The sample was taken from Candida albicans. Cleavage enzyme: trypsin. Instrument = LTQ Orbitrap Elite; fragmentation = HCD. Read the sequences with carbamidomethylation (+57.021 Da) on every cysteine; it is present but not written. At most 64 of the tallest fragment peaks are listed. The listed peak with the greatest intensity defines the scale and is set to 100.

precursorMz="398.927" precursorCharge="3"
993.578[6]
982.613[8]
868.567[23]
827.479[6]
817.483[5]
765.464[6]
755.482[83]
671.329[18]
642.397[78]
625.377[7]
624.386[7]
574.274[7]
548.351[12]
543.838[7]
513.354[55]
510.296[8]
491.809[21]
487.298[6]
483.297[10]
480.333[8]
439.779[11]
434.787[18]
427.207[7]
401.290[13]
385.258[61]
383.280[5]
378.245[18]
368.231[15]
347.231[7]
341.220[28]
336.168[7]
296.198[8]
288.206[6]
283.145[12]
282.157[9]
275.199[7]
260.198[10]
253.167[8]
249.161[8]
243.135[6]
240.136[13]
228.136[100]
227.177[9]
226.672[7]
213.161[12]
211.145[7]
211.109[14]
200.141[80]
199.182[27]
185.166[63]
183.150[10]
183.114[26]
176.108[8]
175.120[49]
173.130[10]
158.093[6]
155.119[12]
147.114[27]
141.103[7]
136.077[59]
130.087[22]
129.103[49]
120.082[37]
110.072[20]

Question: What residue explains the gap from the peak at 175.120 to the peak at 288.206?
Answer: They sit 113.086 apart, and that matches leucine or isoleucine (L/I) (residue mass 113.084).

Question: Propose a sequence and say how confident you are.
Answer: VLNLLEKPIR
Reliability: 99%
Other possibilities: n/a

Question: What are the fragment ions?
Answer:
158.093	y1-NH3
175.120	y1
183.150	internal-PI-CO
185.166	a2
199.182	internal-LL-CO
200.141	internal-LN-CO
211.145	internal-PI
213.161	b2
227.177	internal-LL
228.136	internal-LN
243.135	internal-LE
288.206	y2
341.220	internal-LNL
368.231	y3-NH3
378.245	y6++
385.258	y3
434.787	y7++
483.297	y8-NH3++
491.809	y8++
513.354	y4
548.351	y9++
624.386	y5-H2O
642.397	y5
755.482	y6
868.567	y7
982.613	y8

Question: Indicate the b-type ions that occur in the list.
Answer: b2.